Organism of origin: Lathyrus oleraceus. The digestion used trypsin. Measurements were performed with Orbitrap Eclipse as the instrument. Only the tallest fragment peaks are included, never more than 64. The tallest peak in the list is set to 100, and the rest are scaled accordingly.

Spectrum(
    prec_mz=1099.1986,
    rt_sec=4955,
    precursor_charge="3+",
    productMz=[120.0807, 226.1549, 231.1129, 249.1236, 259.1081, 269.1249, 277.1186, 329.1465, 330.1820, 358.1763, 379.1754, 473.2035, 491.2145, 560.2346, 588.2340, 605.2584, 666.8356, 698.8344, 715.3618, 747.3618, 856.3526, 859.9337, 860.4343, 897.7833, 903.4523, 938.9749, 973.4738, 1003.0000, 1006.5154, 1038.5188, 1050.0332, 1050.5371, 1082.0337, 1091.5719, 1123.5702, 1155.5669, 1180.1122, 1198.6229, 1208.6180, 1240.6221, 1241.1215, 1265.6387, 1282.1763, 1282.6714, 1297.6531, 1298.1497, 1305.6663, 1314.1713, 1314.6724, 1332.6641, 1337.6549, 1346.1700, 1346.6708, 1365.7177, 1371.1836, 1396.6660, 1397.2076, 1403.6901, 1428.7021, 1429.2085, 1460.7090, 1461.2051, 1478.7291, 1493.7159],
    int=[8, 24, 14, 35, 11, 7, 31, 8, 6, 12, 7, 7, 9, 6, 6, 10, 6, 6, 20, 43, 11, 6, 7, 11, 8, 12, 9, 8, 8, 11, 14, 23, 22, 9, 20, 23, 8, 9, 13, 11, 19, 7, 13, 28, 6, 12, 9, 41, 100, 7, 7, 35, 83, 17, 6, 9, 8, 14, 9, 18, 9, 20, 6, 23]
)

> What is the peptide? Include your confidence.
EFVDNPNGLFSAQASPKPPPAM(ox)YTIVEGM(ox)R
Match confidence: 0.99

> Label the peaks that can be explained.
y3 +GM(ox)R = 379.1754 | y12 = 1396.6660 | y12++ = 698.8344 | y13 +P = 1493.7159 | y13++ = 747.3618 | y15++ +PK = 859.9337 | y16++ +S = 903.4523 | y17++ +A = 938.9749 | y18++ +Q = 1003.0000 | y19++ +A = 1038.5188 | y20++ +S = 1082.0337 | y21++ +F = 1155.5669 | y23++ +GL = 1240.6221 | y24++ +N = 1297.6531 | y25++ +P = 1346.1700 | y27++ +DN = 1460.7090 | b2 +EF = 277.1186 | b4 +VD = 491.2145 | b5 +N = 605.2584 | y12-CH4SO = 1332.6641 | y12-CH4SO++ = 666.8356 | y13-CH4SO++ = 715.3618 | y19-CH4SO++ = 1006.5154 | y20-CH4SO++ = 1050.0332 | y21-CH4SO++ = 1123.5702 | y23-CH4SO++ = 1208.6180 | y24-CH4SO++ = 1265.6387 | y25-CH4SO++ = 1314.1713 | y25-NH3++ = 1337.6549 | y27-CH4SO++ = 1428.7021 | b2-H2O = 259.1081 | b3-H2O = 358.1763 | b4-H2O = 473.2035 | b5-NH3 = 588.2340 | b8-NH3 = 856.3526 | b28-H2O++ = 1478.7291 | a2 = 249.1236 | internal PNG = 269.1249 | internal VDN = 329.1465 | immonium F = 120.0807 | y15++ M+1 = 860.4343 | y20-CH4SO++ M+1 = 1050.5371 | y23++ M+1 = 1241.1215 | y24++ M+1 = 1298.1497 | y25-CH4SO++ M+1 = 1314.6724 | y25++ M+1 = 1346.6708 | y27-CH4SO++ M+1 = 1429.2085 | y27++ M+1 = 1461.2051

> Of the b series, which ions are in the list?
b2, b4 and b5.